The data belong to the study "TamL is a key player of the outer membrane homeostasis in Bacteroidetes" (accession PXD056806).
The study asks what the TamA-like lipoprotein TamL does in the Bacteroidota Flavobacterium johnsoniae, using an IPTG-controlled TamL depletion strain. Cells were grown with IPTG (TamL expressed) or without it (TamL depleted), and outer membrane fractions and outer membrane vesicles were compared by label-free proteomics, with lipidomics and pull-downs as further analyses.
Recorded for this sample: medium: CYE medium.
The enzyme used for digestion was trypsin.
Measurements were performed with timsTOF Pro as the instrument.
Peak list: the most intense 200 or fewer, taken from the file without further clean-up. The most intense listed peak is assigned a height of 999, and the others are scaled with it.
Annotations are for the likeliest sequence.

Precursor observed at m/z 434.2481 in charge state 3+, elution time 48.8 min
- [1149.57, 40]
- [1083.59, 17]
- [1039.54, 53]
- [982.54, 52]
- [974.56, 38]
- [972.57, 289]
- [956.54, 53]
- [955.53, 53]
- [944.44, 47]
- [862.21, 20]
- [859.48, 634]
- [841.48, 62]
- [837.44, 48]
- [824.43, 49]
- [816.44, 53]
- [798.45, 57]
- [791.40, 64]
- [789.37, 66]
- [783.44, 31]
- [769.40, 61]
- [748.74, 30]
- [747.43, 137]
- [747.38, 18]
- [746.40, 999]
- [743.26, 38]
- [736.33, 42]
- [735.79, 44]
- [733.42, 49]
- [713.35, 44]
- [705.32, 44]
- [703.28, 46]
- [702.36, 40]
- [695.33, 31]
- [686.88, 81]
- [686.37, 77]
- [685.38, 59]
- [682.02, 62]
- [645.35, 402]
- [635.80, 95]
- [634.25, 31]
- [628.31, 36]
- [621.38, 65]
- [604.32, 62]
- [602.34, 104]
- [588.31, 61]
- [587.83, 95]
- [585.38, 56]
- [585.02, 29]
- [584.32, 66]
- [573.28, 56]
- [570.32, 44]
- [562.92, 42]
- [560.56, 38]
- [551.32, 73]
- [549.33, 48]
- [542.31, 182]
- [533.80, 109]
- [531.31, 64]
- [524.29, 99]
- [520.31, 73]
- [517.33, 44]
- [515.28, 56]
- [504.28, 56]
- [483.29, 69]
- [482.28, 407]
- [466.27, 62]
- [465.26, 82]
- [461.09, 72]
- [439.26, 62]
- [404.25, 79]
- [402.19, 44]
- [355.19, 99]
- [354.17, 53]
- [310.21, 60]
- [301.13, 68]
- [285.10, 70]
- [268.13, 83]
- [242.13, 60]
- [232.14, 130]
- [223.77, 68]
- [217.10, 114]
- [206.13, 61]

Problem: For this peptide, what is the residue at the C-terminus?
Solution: Arginine, written R.

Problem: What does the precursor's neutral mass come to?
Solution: Using (m/z − 1.00728) × 3, the mass is 1299.722 Da.

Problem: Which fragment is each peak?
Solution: 746.40 is y6+, 859.48 is y7+, 482.28 is y4+, 645.35 is y5+, 972.57 is y8+, 542.31 is y9-NH3++, 232.14 is y2+, 465.26 is y4-NH3+, 301.13 is internal YH, 841.48 is y7-H2O+, 955.53 is y8-NH3+, 628.31 is y5-NH3+, 1083.59 is y9-NH3+

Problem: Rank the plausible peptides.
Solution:
  VTQIITYHLGR | 99%